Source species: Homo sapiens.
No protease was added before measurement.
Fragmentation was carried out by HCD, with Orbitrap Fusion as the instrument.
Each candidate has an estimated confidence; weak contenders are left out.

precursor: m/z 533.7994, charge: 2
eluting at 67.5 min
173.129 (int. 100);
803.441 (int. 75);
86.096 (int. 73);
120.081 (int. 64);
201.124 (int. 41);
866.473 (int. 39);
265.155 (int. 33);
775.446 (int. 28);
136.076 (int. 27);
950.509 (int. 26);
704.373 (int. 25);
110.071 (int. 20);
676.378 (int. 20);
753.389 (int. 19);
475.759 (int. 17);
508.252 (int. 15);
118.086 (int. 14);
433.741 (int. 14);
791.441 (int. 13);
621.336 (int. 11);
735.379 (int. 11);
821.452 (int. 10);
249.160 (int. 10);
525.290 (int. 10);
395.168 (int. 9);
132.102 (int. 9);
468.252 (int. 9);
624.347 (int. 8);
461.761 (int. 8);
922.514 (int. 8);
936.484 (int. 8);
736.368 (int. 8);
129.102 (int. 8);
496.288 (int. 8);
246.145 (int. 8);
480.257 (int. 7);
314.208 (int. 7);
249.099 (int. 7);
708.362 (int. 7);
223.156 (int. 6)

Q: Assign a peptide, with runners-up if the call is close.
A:
1. SLLEQHINI [99%]

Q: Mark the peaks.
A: 86.10: imm. L/I, 110.07: imm. H, 132.10: y1, 173.13: a2, 201.12: b2, 246.15: y2, 314.21: b3, 395.17: internal EQH, 433.74: y7^2, 468.25: b8^2, 496.29: y4, 508.25: internal LEQH, 525.29: parent-NH3^2, 624.35: y5, 708.36: b6, 735.38: y6-H2O, 736.37: y6-NH3, 753.39: y6, 803.44: b7-H2O, 821.45: b7, 866.47: y7

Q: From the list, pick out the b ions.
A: b2, b3, b6, b7 and b8.

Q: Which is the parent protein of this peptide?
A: Phospholipid-transporting ATPase IG (ATP11C, Q8NB49), residues 927 to 935.